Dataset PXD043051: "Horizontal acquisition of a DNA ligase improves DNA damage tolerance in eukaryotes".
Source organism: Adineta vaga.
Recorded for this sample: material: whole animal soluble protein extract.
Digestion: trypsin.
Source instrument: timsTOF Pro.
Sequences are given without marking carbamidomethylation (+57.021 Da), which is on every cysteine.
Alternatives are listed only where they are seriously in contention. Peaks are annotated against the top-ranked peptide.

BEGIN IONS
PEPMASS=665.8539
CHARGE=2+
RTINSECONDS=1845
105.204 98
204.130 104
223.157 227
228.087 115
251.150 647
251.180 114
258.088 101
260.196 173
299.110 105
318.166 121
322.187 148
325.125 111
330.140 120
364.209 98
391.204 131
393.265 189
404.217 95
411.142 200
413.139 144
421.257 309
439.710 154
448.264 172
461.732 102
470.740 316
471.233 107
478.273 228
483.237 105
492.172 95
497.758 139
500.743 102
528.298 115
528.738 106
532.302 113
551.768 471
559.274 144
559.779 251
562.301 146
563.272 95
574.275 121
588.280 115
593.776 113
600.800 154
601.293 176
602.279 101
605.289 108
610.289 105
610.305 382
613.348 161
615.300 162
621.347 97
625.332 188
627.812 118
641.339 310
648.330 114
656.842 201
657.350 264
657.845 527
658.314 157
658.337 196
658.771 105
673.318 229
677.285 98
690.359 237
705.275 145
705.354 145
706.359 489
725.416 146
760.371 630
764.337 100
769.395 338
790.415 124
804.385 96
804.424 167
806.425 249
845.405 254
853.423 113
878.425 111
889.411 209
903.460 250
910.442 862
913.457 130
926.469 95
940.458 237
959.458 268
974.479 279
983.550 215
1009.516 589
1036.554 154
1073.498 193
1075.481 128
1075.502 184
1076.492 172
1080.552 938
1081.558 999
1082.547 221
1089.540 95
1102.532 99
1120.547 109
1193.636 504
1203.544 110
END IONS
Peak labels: {"260.196": "y(2) +IK", "448.264": "y(4) +GM", "562.301": "y(5) +N", "690.359": "y(6) +Q", "853.423": "y(7) +Y", "910.442": "y(8) +G", "1009.516": "y(9) +V", "1080.552": "y(10) +A", "1193.636": "y(11) +L", "251.150": "b(2) +HL", "322.187": "b(3) +A", "421.257": "b(4) +V", "478.273": "b(5) +G", "641.339": "b(6) +Y", "769.395": "b(7) +Q", "940.458": "b(9) +NG", "470.740": "b(9)²⁺", "461.732": "b(9)-H2O²⁺", "223.157": "a(2)", "613.348": "a(6)", "656.842": "prec-H2O²⁺", "657.350": "prec-H2O²⁺ iso1", "1081.558": "y(10) iso1"}
Potential peptides:
* HLAVGYQNGMIK (prob. 99%)
Molecular formula: C59H95N17O16S
Monoisotopic mass: 1329.6863 Da
Error: +5.2 ppm
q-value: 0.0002